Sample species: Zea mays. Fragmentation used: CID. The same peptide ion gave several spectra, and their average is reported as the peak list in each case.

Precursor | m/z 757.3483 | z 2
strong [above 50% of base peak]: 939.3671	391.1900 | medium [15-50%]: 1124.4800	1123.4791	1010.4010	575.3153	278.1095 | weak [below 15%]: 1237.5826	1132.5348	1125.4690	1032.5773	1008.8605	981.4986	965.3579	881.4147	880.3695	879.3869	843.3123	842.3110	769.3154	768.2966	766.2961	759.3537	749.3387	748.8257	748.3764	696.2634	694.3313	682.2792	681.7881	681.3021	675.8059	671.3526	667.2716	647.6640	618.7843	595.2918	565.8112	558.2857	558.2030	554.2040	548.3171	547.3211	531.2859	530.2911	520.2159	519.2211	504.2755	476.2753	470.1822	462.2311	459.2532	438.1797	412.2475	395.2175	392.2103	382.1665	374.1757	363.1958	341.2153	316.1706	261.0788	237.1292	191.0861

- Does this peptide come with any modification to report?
  Yes, the peptide has carbamidomethylation on C7.

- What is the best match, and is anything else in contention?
  YNILAPC[Carbamidomethyl]YHHPE
Conf.: 99%

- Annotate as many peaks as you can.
  m/z 382.1665: y(3)
m/z 519.2211: y(4)
m/z 682.2792: y(5)
m/z 842.3110: y(6)
m/z 939.3671: y(7)
m/z 470.1822: y(7)++
m/z 1010.4010: y(8)
m/z 1123.4791: y(9)
m/z 618.7843: y(10)++
m/z 675.8059: y(11)++
m/z 278.1095: b(2)
m/z 391.1900: b(3)
m/z 504.2755: b(4)
m/z 575.3153: b(5)
m/z 261.0788: b(2)-NH3
m/z 558.2857: b(5)-NH3
m/z 363.1958: a(3)
m/z 476.2753: a(4)
m/z 547.3211: a(5)
m/z 748.8257: parent-NH3++
m/z 341.2153: int NIL
m/z 412.2475: int NILA
m/z 438.1797: int YHH
m/z 558.2030: int PC[Carbamidomethyl]YH
m/z 520.2159: y(4) isotope
m/z 749.3387: parent-NH3++ isotope
m/z 1124.4800: y(9) isotope
m/z 1125.4690: y(9) 2nd isotope

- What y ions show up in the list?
  y3, y4, y5, y6, y7, y8, y9, y10 and y11.

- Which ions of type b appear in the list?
  b2, b3, b4 and b5.